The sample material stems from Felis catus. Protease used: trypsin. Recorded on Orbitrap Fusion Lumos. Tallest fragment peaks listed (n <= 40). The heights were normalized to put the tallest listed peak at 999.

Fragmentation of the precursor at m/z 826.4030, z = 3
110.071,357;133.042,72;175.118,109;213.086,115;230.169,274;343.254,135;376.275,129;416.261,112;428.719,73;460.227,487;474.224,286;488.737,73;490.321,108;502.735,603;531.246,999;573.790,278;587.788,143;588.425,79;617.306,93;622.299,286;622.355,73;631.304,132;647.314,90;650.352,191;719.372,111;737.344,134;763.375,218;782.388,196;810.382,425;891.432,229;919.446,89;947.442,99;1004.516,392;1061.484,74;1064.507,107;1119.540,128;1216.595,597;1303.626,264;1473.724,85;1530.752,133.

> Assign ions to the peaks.
110.071	imm(H)
133.042	imm(C(cam))
175.118	y1
213.086	int(PD)
230.169	whole tag
343.254	b1
416.261	y3
474.224	b5^2+
490.321	b2
502.735	b6^2+
531.246	b7^2+
587.788	b8^2+
622.299	b9-H2O^2+
622.355	a3
631.304	b9^2+
650.352	b3
737.344	b11^2+
763.375	y6
782.388	a4
810.382	b4
891.432	y7
919.446	a5
947.442	b5
1004.516	y8
1061.484	b7
1119.540	y9
1216.595	y10
1303.626	y11
1473.724	y13
1530.752	y14

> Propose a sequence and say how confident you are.
(tmt)-IFC(cam)C(cam)HGGLSPDLQSMEQIR
Reliability: very strong